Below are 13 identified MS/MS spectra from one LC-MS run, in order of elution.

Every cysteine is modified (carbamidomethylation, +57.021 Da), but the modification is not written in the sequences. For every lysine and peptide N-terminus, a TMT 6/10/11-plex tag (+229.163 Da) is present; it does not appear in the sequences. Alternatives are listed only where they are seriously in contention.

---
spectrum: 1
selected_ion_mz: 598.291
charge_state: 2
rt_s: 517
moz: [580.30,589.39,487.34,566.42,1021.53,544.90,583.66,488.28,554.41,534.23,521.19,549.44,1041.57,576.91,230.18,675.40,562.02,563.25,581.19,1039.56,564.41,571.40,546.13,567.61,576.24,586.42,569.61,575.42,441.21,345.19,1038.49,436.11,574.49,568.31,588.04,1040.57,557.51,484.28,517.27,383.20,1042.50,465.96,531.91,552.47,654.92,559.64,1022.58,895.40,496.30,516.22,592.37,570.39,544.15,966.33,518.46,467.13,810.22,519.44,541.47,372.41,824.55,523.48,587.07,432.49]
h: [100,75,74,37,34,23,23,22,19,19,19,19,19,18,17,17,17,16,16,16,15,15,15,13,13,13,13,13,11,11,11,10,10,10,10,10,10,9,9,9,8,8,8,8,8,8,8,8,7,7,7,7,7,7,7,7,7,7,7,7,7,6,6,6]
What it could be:
#1 AASSESSGDR, probability 90%
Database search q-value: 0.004 | Organism: Mus musculus | Neutral mass: 1194.567 Da
Ions assigned: 589.39 precursor-H2O++; 1021.53 b9; 521.19 y5; 675.40 b5; 441.21 b3-H2O; 1022.58 b9 M+1; 895.40 y9; 372.41 b2

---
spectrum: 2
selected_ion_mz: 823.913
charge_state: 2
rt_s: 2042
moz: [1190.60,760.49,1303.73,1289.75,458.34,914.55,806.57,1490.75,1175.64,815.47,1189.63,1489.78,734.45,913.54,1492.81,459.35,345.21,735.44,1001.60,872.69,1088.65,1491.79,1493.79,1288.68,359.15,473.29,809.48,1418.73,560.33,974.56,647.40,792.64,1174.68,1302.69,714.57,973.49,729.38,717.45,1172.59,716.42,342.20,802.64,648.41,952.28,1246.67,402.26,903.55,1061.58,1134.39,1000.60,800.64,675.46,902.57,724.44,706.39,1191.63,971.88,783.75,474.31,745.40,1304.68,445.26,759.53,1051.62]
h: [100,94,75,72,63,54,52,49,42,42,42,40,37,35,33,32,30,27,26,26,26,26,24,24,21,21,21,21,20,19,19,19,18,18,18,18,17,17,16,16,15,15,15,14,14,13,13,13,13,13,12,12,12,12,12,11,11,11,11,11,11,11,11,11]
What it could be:
#1 DGASSSPAASEVPSR, probability 99%
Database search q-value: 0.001 | Organism: Mus musculus | Neutral mass: 1645.811 Da
Ions assigned: 458.34 y4; 1189.63 b11; 734.45 b6; 913.54 y9; 345.21 b1; 1288.68 b12; 359.15 y3; 473.29 b3; 560.33 b4; 647.40 b5; 1174.68 y12; 1302.69 y14; 973.49 b9; 716.42 b6-H2O; 342.20 y3-NH3; 402.26 b2; 1000.60 y10; 902.57 b8; 706.39 a6; 745.40 y7; 445.26 a3

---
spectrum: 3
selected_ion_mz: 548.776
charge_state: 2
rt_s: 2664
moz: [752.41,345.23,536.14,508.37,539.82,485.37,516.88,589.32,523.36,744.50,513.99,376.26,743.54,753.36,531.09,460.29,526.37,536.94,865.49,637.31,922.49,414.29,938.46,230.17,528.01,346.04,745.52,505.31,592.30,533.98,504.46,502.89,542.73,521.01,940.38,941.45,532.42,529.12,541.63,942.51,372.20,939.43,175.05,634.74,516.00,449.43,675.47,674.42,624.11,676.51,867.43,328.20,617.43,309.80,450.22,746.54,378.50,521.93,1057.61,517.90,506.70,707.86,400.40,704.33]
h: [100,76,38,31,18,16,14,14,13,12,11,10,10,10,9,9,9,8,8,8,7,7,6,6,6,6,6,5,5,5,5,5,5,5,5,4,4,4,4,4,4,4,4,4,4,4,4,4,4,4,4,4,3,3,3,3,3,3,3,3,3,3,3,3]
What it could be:
#1 YDEDLGR, probability 99%
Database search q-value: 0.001 | Organism: Mus musculus | Neutral mass: 1095.537 Da
Ions assigned: 752.41 b4; 345.23 y3; 508.37 b2; 539.82 precursor-H2O++; 589.32 y5; 753.36 b4 M+1; 460.29 y4; 865.49 b5; 637.31 b3; 922.49 b6; 175.05 y1; 328.20 y3-NH3; 704.33 y6

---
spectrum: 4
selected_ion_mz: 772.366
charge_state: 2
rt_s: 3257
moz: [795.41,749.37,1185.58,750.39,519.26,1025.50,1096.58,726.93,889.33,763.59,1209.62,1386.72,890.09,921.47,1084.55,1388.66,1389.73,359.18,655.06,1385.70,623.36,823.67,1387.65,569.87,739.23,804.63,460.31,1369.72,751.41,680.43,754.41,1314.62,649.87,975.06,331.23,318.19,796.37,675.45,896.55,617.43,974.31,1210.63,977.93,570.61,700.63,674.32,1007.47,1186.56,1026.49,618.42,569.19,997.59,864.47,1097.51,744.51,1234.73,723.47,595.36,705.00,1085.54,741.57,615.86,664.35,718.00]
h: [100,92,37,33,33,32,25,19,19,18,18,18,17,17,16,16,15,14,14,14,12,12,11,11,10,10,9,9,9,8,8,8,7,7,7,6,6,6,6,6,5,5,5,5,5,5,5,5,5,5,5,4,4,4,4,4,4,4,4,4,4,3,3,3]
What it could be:
#1 ETYGDTEAICR, probability 99%
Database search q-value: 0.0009 | Organism: Mus musculus | Neutral mass: 1542.717 Da
Ions assigned: 795.41 b5; 749.37 y6; 1185.58 y10; 750.39 y6 M+1; 519.26 y4; 1025.50 b7; 1096.58 b8; 763.59 precursor-H2O++; 1209.62 b9; 921.47 y8; 1084.55 y9; 359.18 b1; 623.36 b3; 460.31 b2; 1369.72 b10; 680.43 b4; 331.23 a1; 318.19 y2-NH3; 796.37 b5 M+1; 896.55 b6; 1210.63 b9 M+1; 1007.47 b7-H2O; 1186.56 y10 M+1; 1026.49 b7 M+1; 997.59 a7; 864.47 y7; 1097.51 b8 M+1; 595.36 a3; 1085.54 y9 M+1

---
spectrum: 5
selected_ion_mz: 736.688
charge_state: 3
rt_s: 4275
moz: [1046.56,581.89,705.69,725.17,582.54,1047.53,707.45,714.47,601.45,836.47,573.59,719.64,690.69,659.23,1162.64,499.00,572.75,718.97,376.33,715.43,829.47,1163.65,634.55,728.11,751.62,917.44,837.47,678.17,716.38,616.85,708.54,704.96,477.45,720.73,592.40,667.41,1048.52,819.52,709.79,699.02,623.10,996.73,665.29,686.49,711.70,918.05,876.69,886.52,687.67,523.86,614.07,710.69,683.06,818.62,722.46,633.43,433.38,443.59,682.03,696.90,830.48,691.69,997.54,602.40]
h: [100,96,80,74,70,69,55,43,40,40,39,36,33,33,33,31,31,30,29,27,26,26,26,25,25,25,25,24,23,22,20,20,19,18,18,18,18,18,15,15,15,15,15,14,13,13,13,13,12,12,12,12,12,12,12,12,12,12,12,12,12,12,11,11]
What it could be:
#1 GDAGALDGCPTQEDDTK, probability 99%
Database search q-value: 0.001 | Organism: Mus musculus | Neutral mass: 2207.042 Da
Ions assigned: 1046.56 b9; 581.89 y8++; 1047.53 b9 M+1; 707.45 y4; 714.47 b6; 601.45 b5; 836.47 y5; 690.69 y10++; 1162.64 y8; 376.33 y1; 829.47 b7; 1163.65 y8 M+1; 751.62 b13++; 837.47 y5 M+1; 708.54 y4 M+1; 477.45 y2; 592.40 y3; 623.10 b11++; 686.49 a6; 886.52 b8; 523.86 b9++; 830.48 b7 M+1; 602.40 b5 M+1

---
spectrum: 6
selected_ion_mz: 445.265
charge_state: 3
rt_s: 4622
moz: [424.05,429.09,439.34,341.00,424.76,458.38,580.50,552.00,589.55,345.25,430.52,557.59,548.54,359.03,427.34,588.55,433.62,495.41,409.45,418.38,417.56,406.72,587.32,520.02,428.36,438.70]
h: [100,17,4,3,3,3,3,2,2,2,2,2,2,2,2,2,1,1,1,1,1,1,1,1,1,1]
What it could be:
#1 RLM(ox)TEILGR, probability 90%
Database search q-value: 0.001 | Organism: Mus musculus | Neutral mass: 1332.773 Da
Ions assigned: 458.38 y4; 580.50 b8++; 552.00 b7++; 345.25 y3

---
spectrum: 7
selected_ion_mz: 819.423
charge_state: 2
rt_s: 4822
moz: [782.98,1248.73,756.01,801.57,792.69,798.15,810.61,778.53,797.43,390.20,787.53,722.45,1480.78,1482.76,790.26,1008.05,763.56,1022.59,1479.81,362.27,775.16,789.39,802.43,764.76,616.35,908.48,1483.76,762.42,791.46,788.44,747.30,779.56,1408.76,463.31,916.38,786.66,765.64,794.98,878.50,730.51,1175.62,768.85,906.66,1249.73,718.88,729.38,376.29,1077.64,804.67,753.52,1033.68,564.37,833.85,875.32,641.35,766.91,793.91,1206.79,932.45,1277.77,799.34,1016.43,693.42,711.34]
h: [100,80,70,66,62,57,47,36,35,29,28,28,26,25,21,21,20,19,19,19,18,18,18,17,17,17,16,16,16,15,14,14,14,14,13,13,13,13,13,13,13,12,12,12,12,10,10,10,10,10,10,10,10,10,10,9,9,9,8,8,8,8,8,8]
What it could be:
#1 CPENWGTTSK, probability 99%
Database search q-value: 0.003 | Organism: Mus musculus | Neutral mass: 1636.831 Da
Ions assigned: 1248.73 y9; 810.61 precursor-H2O++; 390.20 b1; 722.45 y5; 1022.59 y7; 362.27 a1; 616.35 b3; 908.48 y6; 463.31 y2; 916.38 b5; 730.51 b4; 1175.62 b8; 1249.73 y9 M+1; 376.29 y1; 564.37 y3

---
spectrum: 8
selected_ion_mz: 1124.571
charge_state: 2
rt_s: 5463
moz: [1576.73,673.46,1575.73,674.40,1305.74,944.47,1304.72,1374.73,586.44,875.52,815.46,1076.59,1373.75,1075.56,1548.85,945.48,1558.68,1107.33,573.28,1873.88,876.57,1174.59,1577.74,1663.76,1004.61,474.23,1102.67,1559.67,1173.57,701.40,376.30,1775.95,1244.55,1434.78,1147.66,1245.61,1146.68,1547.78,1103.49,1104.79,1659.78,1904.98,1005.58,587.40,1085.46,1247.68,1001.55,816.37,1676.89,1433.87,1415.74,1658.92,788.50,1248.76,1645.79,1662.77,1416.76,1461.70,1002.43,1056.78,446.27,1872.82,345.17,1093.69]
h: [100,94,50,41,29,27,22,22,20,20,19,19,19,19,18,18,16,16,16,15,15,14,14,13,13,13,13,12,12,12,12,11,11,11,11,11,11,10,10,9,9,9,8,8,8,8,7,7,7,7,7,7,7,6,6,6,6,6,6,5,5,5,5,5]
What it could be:
#1 DEVQNEGTAAESDSPLK, probability 99%
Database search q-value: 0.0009 | Organism: Mus musculus | Neutral mass: 2247.127 Da
Ions assigned: 673.46 y4; 1575.73 b13; 674.40 y4 M+1; 944.47 b6; 1304.72 y11; 586.44 y3; 875.52 y6; 815.46 b5; 1373.75 b11; 1075.56 y8; 945.48 b6 M+1; 1558.68 b13-NH3; 573.28 b3; 1004.61 y7; 474.23 b2; 1102.67 b8; 1559.67 b13-NH3 M+1; 1173.57 b9; 701.40 b4; 376.30 y1; 1244.55 b10; 1245.61 b10 M+1; 1146.68 y9; 1547.78 y13; 1103.49 b8 M+1; 1005.58 y7 M+1; 587.40 y3 M+1; 1085.46 b8-NH3; 1247.68 y10; 1001.55 b7; 816.37 b5 M+1; 1433.87 y12; 1415.74 y12-H2O; 1658.92 y14-NH3; 788.50 y5; 1248.76 y10 M+1; 1645.79 b14-NH3; 1662.77 b14; 1002.43 b7 M+1; 446.27 a2; 1872.82 b16; 345.17 b1

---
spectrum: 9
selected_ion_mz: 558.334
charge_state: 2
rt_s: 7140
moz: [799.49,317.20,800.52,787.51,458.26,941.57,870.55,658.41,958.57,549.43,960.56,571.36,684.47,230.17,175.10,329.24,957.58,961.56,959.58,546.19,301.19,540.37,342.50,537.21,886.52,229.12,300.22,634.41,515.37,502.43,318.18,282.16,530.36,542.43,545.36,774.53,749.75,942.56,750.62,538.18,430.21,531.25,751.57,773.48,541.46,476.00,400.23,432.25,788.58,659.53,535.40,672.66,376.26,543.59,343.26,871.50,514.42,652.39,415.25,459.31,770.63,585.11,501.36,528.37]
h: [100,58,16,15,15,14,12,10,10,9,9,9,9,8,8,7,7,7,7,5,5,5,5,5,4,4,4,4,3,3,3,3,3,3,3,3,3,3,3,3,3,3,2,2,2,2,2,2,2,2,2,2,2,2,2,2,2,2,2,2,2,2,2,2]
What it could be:
#1 VELLDAAR, probability 99%
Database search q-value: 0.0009 | Organism: Mus musculus | Neutral mass: 1114.653 Da
Ions assigned: 799.49 b5; 317.20 y3; 800.52 b5 M+1; 787.51 y7; 458.26 b2; 941.57 b7; 870.55 b6; 658.41 y6; 549.43 precursor-H2O++; 571.36 b3; 684.47 b4; 175.10 y1; 329.24 b1; 301.19 a1; 229.12 y2-NH3; 300.22 y3-NH3; 545.36 y5; 942.56 b7 M+1; 430.21 a2; 432.25 y4; 788.58 y7 M+1; 659.53 y6 M+1; 871.50 b6 M+1; 459.31 b2 M+1

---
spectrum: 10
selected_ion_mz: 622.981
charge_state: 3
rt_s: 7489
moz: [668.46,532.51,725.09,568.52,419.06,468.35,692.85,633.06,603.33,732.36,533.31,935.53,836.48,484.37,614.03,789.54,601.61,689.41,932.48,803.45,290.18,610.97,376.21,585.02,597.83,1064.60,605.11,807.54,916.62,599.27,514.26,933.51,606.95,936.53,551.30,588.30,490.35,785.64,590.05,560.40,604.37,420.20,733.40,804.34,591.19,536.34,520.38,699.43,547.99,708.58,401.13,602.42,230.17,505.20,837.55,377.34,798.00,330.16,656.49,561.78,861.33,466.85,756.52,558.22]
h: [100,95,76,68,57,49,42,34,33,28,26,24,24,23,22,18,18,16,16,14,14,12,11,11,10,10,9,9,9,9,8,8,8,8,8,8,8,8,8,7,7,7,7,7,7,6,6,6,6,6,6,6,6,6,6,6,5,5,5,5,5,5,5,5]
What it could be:
#1 TTQEFVEAEAIEDR, probability 99%
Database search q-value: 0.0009 | Organism: Mus musculus | Neutral mass: 1865.921 Da
Ions assigned: 668.46 b10++; 725.09 b11++; 568.52 b8++; 419.06 y3 or b5++; 468.35 b6++; 633.06 b9++; 603.33 y5; 732.36 y6; 935.53 b6; 836.48 b5; 789.54 b12++; 689.41 b4; 932.48 y8; 803.45 y7; 290.18 y2; 1064.60 b7; 514.26 y4-H2O; 933.51 y8 M+1; 936.53 b6 M+1; 590.05 y10++; 560.40 b3; 604.37 y5 M+1; 733.40 y6 M+1; 804.34 y7 M+1; 401.13 y3-H2O; 837.55 b5 M+1; 466.85 y8++

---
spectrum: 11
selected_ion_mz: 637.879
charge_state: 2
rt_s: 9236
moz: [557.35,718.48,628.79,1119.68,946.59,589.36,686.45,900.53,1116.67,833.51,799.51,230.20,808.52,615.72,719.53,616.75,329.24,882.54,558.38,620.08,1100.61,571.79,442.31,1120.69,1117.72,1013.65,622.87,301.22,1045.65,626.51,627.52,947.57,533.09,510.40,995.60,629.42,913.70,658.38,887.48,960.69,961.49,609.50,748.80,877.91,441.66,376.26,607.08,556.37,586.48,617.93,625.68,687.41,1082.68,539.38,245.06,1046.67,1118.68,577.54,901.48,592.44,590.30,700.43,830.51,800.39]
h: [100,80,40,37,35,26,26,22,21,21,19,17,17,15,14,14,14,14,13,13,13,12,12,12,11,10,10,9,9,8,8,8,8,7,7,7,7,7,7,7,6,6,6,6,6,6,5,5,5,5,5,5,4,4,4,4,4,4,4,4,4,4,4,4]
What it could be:
#1 VLDELTLSR, probability 99%
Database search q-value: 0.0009 | Neutral mass: 1273.743 Da
Ions assigned: 557.35 b3; 718.48 y6; 628.79 precursor-H2O++; 946.59 y8; 589.36 y5; 686.45 b4; 900.53 b6; 833.51 y7; 799.51 b5; 719.53 y6 M+1; 329.24 b1; 882.54 b6-H2O; 558.38 b3 M+1; 1100.61 b8; 442.31 b2; 1013.65 b7; 301.22 a1; 947.57 y8 M+1; 995.60 b7-H2O; 658.38 a4; 687.41 b4 M+1; 1082.68 b8-H2O; 539.38 b3-H2O; 245.06 y2-NH3; 901.48 b6 M+1; 590.30 y5 M+1; 700.43 y6-H2O; 800.39 b5 M+1

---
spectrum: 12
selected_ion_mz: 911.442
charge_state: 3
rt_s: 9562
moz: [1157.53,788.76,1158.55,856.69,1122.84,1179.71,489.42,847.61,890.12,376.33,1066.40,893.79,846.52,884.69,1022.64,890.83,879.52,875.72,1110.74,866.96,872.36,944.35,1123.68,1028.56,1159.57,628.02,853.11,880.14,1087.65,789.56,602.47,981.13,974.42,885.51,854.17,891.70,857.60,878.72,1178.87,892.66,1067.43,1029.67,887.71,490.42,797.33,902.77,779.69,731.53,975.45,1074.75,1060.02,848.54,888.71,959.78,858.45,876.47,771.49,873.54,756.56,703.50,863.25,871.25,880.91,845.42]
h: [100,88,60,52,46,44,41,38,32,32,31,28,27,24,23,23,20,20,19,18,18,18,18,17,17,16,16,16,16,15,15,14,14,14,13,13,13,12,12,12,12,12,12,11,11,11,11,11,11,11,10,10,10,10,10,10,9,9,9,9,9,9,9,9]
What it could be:
#1 EPEGEEQEPQEM(ox)DIDEILK, probability 99%
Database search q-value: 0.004 | Organism: Mus musculus | Neutral mass: 2731.304 Da
Ions assigned: 1157.53 b8; 788.76 y11++; 1158.55 b8 M+1; 1122.84 b17++; 489.42 y2; 376.33 y1; 1066.40 b16++; 846.52 y5; 1028.56 b7; 628.02 b9++; 853.11 y12++; 602.47 y3; 1029.67 b7 M+1; 887.71 b13++; 490.42 y2 M+1; 731.53 y4; 1074.75 y7 or y16++; 959.78 y6; 771.49 b5; 756.56 b11++

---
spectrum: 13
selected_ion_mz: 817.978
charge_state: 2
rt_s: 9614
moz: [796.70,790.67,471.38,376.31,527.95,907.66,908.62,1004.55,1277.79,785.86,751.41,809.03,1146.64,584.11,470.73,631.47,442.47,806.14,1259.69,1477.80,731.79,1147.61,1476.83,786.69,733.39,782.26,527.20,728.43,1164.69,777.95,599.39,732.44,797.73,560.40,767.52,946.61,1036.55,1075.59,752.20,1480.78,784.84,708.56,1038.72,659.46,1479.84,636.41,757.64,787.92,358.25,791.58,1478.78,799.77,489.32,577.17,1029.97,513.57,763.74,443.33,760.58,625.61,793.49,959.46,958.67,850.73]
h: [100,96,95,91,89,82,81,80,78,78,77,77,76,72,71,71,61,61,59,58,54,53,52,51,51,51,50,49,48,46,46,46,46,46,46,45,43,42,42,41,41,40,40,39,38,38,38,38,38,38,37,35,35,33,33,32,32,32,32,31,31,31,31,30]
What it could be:
#1 QLQEFEAAIK, probability 99%
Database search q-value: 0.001 | Organism: Mus musculus | Neutral mass: 1633.941 Da
Ions assigned: 471.38 b2; 376.31 y1; 907.66 y6; 1004.55 b6; 1277.79 y9; 809.03 precursor-H2O++; 1146.64 b8; 631.47 y4; 1259.69 b9; 1147.61 b8 M+1; 728.43 b4; 1164.69 y8; 599.39 b3; 560.40 y3; 1036.55 y7; 1075.59 b7; 358.25 b1; 489.32 y2; 760.58 y5

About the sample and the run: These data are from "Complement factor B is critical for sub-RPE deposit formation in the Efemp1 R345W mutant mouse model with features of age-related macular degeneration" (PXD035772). Sample source (organism): Mus musculus. Cleaved with trypsin. Instrument and fragmentation method: Orbitrap Fusion Lumos, CID. Fragment tolerance: 0.5 m/z.